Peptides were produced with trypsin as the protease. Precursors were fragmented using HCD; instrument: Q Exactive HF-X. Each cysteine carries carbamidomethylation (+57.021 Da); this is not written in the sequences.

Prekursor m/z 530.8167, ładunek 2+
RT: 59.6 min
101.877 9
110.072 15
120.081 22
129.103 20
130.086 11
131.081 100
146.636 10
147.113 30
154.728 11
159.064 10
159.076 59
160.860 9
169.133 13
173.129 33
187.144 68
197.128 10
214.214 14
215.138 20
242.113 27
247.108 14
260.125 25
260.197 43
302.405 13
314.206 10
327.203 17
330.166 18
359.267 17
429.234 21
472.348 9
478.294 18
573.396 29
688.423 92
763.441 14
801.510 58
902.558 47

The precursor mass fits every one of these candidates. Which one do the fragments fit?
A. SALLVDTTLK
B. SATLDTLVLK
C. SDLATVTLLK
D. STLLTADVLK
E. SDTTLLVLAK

Option B. A count of matched b and y ions gives 4 for A, 10 for B, 3 for C, 3 for D and 1 for E.

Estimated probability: 99%
Interpreted peaks:
129.103,y1-H2O
130.086,y1-NH3
131.081,a2
147.113,y1
159.076,b2
187.144,internal-TL-CO
197.128,internal-TL-H2O
215.138,internal-TL
242.113,b3-H2O
260.125,b3
260.197,y2
314.206,internal-TLV
330.166,internal-TLD
359.267,y3
429.234,internal-DTLV
472.348,y4
478.294,y9-H2O^2+
573.396,y5
688.423,y6
801.510,y7
902.558,y8